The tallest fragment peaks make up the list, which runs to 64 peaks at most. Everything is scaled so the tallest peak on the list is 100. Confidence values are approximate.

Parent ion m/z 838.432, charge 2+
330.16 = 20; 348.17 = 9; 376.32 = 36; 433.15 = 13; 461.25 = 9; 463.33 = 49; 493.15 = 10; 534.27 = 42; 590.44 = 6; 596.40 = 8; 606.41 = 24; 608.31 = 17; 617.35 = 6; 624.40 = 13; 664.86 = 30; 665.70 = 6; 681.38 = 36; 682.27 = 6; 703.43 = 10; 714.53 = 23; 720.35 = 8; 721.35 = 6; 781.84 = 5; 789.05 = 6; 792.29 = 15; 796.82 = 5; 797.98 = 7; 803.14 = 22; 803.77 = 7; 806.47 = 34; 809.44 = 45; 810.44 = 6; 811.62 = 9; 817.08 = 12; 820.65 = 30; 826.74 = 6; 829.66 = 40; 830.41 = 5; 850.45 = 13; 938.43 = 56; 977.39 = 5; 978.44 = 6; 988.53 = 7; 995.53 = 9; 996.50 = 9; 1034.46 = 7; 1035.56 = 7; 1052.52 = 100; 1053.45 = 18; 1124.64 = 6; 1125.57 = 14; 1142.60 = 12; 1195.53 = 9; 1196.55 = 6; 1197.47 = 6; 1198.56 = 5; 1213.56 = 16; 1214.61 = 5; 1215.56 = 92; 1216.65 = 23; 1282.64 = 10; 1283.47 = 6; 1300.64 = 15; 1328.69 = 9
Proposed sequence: FTVIYNEQM(+15.99)ASK(+229.16)
ID confidence: high
Modifications: oxidation on M9 and a TMT 6/10/11-plex tag on K12; Formula: C72[13C]4H119N16[15N]O23S; Calculated mass: 1674.8490 Da; Protein: Thiol S-methyltransferase TMT1A (TMT1A, Q9H8H3); Residues: 43-54; Taxon: Homo sapiens; Observed mass: 1674.849 Da
Fragment assignments: 376.32 y1, 463.33 y2, 534.27 y3, 681.38 y4, 809.44 y5, 938.43 y6, 1052.52 y7, 1215.56 y8, 608.31 y8 2+, 1328.69 y9, 664.86 y9 2+, 714.53 y10 2+, 348.17 b3, 461.25 b4, 624.40 b5, 995.53 b8, 1142.60 b9, 1213.56 b10, 1300.64 b11, 1034.46 y7-H2O, 1035.56 y7-NH3, 330.16 b3-H2O, 606.41 b5-H2O, 720.35 b6-H2O, 850.45 b7-NH3, 977.39 b8-H2O, 978.44 b8-NH3, 1124.64 b9-H2O, 1125.57 b9-NH3, 1195.53 b10-H2O, 1282.64 b11-H2O, 596.40 a5, 829.66 prec-H2O 2+, 682.27 y4 isotope, 810.44 y5 isotope, 1053.45 y7 isotope, 1214.61 b10 isotope, 1216.65 y8 isotope

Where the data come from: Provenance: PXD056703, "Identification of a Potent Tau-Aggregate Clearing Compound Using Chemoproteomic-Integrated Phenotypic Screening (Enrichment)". Sample origin: Homo sapiens. The sample: strain: SH-SY5Y; material: cell lysate; extract: streptavidin enrichment of probe-labelled proteins. enzyme=trypsin. Instrument: Orbitrap Fusion Lumos, CID. The fragment scans are low resolution (about ±0.5 m/z).